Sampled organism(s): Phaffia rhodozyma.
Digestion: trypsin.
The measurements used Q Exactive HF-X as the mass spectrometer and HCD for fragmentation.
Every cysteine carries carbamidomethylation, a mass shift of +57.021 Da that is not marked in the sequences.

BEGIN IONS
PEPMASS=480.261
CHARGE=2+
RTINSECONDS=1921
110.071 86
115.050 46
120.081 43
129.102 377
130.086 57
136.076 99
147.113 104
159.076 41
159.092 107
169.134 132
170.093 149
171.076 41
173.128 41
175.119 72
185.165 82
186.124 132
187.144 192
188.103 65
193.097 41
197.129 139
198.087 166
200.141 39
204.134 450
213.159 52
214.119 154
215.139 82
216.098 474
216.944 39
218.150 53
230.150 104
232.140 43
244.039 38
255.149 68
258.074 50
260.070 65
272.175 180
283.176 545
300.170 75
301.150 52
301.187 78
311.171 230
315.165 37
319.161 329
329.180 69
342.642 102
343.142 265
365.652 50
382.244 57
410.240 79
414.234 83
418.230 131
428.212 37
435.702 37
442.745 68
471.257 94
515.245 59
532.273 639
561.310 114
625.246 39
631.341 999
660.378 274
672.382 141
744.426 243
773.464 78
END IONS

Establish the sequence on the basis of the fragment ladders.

Precursor at m/z 480.261 and 2+, hence neutral mass 958.507 Da.

The y series is read from the C-terminus and starts from water plus a proton (19.018):
y1 147.113: +128.095 = K
y2 204.134: +57.021 = G
y3 319.161: +115.027 = D
y4 418.230: +99.069 = V
y5 532.273: +114.043 = N
y6 631.341: +99.068 = V
y7 744.426: +113.085 = L/I
Subtracting the last y ion from MH+: 215.09 = perhaps N + T, or Q + S (order unknown)

b series, read from the N-terminus, beginning at a proton (1.007):
b ion 115.050: +114.043 = a mass that would fit N, or G + G
b ion 216.098: +101.048 = T
b ion 329.180: +113.082 = L/I

So far the sequence reads [114.043 Da]TLVNVDGK, with masses in place of the unread parts. L is written for L/I.

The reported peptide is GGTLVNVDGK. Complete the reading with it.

- GG: calculated 114.043, observed 114.043
Calculated mass 958.508 Da; observed 958.507 Da.

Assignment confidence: 99%
Ion assignments:
115.05  b2
129.10  y1-H2O
130.09  y1-NH3
147.11  y1
159.08  internal-GT
185.17  internal-LV-CO
186.12  y2-H2O
187.14  internal-TL-CO
188.10  a3
197.13  internal-TL-H2O
198.09  b3-H2O
204.13  y2
213.16  internal-LV
214.12  internal-VN
215.14  internal-TL
216.10  b3
301.15  y3-H2O
301.19  a4
311.17  b4-H2O
319.16  y3
329.18  b4
410.24  b5-H2O
414.23  y8-H2O(2+)
418.23  y4
428.21  internal-VNVD
442.75  y9-H2O(2+)
471.26  precursor-H2O(2+)
515.25  y5-NH3
532.27  y5
631.34  y6
744.43  y7